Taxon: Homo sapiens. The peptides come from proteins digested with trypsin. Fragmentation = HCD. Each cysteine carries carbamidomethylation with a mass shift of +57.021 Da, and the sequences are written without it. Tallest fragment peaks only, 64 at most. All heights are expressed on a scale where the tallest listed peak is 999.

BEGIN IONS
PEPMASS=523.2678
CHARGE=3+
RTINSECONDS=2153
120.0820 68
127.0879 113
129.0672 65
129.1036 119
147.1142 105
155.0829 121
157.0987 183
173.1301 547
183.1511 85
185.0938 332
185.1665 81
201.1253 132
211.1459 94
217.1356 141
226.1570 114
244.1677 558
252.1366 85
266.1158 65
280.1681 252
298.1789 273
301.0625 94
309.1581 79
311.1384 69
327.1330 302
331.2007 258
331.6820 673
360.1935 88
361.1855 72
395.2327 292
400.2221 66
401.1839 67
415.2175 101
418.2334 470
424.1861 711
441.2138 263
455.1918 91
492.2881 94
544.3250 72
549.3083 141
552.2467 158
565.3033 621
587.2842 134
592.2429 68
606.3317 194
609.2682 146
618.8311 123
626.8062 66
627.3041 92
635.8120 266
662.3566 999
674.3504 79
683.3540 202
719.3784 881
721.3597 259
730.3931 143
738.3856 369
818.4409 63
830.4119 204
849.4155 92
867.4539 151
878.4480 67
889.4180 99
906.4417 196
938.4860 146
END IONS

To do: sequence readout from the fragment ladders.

For the precursor at m/z 523.2678 in charge state 3+, the neutral mass is 1566.782 Da.

With water plus a proton (19.018) as the starting point, the y ladder from the C-terminus reads:
y1 147.1142: +128.0964 = K
y2 244.1677: +97.0535 = P
y3 331.2007: +87.0330 = S
y4 418.2334: +87.0327 = S
y5 565.3033: +147.0699 = F
y6 662.3566: +97.0533 = P
y7 719.3784: +57.0218 = G
What remains between the final y ion and the whole peptide (MH+)? 848.41 = a gap, left open

b ladder from the N-terminus, baseline proton = 1.007:
b2 185.0938: +184.0865 = a mass that would fit P + S
b3 298.1789: +113.0851 = L/I
b4 395.2327: +97.0538 = P
b5 492.2881: +97.0554 = P
b6 549.3083: +57.0202 = G
b7 606.3317: +57.0234 = G
b8 721.3597: +115.0280 = D
b9 849.4155: +128.0558 = Q
b10 906.4417: +57.0262 = G

What the steps support is {184.0865}LPPGGDQGPFSSPK; they leave the rest open. Mass does not tell L from I, so L stands for either.

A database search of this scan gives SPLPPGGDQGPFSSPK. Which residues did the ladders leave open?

184.0865 Da is SP, whose residues add up to 184.085.
Total: 1566.768 Da calculated, 1566.782 Da from the precursor.

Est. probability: 95%
Annotation:
- 120.0820: immonium F
- 127.0879: int PG-CO
- 129.1036: y1-H2O+
- 147.1142: y1+
- 155.0829: int PG
- 157.0987: a2+
- 183.1511: int PL-CO
- 185.0938: b2+
- 211.1459: int PL
- 226.1570: y2-H2O+
- 244.1677: y2+
- 252.1366: int PPG
- 280.1681: b3-H2O+
- 298.1789: b3+
- 309.1581: int PPGG
- 327.1330: int PGGD
- 331.2007: y3+
- 331.6820: y6++
- 360.1935: y7++
- 395.2327: b4+
- 400.2221: y4-H2O+
- 415.2175: y8-H2O++
- 418.2334: y4+
- 424.1861: int PPGGD
- 455.1918: int PGGDQ
- 492.2881: b5+
- 549.3083: b6+
- 552.2467: int PPGGDQ
- 565.3033: y5+
- 587.2842: y12++
- 606.3317: b7+
- 626.8062: y13-H2O++
- 627.3041: y13-NH3++
- 635.8120: y13++
- 662.3566: y6+
- 683.3540: y14-H2O++
- 719.3784: y7+
- 721.3597: b8+
- 830.4119: y8-NH3+
- 849.4155: b9+
- 878.4480: a10+
- 889.4180: b10-NH3+
- 906.4417: b10+